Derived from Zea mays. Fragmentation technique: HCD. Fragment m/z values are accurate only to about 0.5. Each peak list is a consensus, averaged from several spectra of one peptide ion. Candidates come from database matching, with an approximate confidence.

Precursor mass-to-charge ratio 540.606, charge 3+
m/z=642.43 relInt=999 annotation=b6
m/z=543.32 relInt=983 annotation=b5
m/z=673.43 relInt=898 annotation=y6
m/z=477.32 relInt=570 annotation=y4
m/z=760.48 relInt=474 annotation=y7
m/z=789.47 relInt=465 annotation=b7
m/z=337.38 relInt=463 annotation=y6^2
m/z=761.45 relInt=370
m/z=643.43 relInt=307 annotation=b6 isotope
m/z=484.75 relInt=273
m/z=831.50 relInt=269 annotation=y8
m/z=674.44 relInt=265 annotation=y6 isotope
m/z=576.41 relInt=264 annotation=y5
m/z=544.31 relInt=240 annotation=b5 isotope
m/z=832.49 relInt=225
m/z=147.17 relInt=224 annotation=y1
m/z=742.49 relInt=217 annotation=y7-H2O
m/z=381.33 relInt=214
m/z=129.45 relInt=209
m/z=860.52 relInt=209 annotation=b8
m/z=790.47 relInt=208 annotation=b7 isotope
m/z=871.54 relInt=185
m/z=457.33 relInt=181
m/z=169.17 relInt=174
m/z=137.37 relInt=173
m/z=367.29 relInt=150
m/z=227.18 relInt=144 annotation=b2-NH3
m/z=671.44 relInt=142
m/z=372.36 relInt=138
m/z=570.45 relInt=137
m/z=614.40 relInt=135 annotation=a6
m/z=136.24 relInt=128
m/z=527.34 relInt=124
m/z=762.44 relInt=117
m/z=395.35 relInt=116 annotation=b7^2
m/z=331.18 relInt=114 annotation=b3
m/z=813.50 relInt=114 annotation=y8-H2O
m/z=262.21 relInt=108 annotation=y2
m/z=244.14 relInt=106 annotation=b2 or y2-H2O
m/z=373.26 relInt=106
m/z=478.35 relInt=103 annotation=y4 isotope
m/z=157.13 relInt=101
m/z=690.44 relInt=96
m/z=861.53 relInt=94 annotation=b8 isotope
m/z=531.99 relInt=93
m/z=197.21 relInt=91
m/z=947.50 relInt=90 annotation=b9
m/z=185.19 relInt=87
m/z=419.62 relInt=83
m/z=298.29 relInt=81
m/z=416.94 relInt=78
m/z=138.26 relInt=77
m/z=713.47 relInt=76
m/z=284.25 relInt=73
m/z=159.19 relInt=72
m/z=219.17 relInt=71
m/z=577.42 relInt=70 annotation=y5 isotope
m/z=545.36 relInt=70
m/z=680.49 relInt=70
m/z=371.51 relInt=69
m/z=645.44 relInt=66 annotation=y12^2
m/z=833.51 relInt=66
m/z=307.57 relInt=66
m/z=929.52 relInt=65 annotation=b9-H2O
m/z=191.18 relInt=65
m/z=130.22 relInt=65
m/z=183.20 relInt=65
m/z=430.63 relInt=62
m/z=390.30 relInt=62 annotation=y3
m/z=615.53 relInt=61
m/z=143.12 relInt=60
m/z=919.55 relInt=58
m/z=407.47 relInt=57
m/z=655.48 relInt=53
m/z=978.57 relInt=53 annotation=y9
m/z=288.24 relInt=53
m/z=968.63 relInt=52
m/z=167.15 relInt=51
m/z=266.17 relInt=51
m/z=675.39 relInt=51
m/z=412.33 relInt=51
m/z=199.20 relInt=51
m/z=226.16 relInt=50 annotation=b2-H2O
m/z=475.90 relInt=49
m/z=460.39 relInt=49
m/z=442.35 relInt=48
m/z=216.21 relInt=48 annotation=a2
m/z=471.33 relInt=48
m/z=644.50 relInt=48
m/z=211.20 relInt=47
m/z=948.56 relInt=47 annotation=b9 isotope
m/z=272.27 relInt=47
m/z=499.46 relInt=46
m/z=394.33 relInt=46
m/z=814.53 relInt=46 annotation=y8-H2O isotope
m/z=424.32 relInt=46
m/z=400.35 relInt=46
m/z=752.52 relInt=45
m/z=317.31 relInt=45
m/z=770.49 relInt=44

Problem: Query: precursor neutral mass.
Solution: 1618.796 Da. Working: subtract the proton mass 1.00728 from the m/z, then multiply by 3.

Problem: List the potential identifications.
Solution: SRSPDVFASPVSQDK (0.99)

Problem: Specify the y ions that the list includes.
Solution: y1, y2, y3, y4, y5, y6, y7, y8, y9 and y12.

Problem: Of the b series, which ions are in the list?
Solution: b3, b5, b6, b7, b8 and b9.

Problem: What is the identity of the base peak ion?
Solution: The peak at m/z 642.43 is b6: the first 6 residues (SRSPDV), charge 1+.

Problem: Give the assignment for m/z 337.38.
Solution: m/z 337.38 is identified as y6^2, representing the last 6 residues (PVSQDK), charge 2+.